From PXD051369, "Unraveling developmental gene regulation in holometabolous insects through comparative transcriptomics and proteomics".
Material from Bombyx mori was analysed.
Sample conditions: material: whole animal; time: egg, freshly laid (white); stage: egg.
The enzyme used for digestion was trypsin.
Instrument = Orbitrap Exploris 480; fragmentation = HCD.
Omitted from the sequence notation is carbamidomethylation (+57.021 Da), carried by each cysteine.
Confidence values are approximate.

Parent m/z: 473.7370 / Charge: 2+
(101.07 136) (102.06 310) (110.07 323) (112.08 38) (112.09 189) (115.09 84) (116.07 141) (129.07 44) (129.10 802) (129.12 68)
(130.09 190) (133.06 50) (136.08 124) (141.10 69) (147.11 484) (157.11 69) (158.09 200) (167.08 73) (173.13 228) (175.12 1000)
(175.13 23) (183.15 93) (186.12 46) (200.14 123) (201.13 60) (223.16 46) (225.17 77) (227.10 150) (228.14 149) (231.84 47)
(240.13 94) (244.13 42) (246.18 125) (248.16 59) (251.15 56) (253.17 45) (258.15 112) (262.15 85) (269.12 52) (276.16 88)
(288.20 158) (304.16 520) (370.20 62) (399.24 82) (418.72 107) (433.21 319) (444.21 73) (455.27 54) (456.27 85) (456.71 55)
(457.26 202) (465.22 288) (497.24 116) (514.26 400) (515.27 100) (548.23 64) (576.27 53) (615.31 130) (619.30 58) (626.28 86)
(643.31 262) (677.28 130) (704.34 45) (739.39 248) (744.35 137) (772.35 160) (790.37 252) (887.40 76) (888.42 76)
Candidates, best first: {"RLEDEER": 0.99}
Modifications: none
Formula: C37H63N13O16
Calculated mass: 945.4516 Da
Bonds covered: 6 of 6
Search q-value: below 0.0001
Taxon: Bombyx mori
Precursor neutral mass: 945.459 Da
Labelled peaks:
  102.06 imm(E)
  112.09 imm(R-NH3)
  129.12 a1
  157.11 y1-H2O
  158.09 y1-NH3
  175.12 y1
  253.17 b2-NH3
  304.16 y2
  399.24 b3
  433.21 y3
  465.22 precursor-NH3++
  497.24 b4-NH3
  514.26 b4
  615.31 a5
  626.28 b5-NH3
  643.31 b5
  677.28 y5
  744.35 a6
  772.35 b6
  790.37 y6